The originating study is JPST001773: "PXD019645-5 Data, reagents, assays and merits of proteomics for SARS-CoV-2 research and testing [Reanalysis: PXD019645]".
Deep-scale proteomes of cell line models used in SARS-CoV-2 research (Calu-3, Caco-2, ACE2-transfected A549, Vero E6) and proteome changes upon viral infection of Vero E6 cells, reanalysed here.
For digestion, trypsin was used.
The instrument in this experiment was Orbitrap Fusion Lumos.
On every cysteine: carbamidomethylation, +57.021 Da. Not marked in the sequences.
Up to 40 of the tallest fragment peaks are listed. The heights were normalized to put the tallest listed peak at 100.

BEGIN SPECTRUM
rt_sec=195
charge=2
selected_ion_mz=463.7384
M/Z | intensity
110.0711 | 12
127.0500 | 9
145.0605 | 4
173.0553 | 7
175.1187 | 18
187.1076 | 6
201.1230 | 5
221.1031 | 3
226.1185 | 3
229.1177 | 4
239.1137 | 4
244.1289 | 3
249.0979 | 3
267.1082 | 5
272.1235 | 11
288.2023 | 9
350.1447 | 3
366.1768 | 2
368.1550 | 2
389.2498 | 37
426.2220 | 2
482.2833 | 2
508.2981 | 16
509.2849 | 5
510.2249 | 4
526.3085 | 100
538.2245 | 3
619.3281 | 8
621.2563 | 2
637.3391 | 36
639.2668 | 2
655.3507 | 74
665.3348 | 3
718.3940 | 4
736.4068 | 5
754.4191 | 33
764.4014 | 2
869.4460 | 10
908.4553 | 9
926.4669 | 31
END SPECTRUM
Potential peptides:
1) GDVEHTIR (confidence 99%)
Mods: none
Calculated monoisotopic mass: 925.4617 Da
Backbone bonds with an ion: 7 of 7
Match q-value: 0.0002
Order not fixed by the main ion series: none
Fragment ions: 175.1187 is y1, 288.2023 is y2, 389.2498 is y3, 526.3085 is y4, 655.3507 is y5, 754.4191 is y6, 869.4460 is y7, 173.0553 is b2, 272.1235 is b3, 538.2245 is b5, 639.2668 is b6, 508.2981 is y4-H2O, 509.2849 is y4-NH3, 637.3391 is y5-H2O, 736.4068 is y6-H2O, 426.2220 is y7-H2O 2+, 621.2563 is b6-H2O, 145.0605 is a2, 244.1289 is a3, 926.4669 is precursor, 201.1230 is int(VE-CO), 221.1031 is int(HT-H2O), 229.1177 is int(VE), 239.1137 is int(HT), 249.0979 is int(EH-H2O), 267.1082 is int(EH), 350.1447 is int(EHT-H2O), 366.1768 is int(VEH), 368.1550 is int(EHT), 110.0711 is imm(H)